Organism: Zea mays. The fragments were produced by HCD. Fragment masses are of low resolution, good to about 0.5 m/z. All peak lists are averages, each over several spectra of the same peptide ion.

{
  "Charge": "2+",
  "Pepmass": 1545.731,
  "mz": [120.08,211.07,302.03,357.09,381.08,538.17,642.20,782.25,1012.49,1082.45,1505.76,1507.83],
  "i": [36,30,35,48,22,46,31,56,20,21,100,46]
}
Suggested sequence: KIDDAVEGAINWLDNNQLAEVDEFEDK
Posterior probability: 60%
Also possible: n/a
Peaks accounted for: immonium F 120.08 | b3 357.09 | y4 538.17 | b6 642.20 | y6 782.25 | b10 1012.49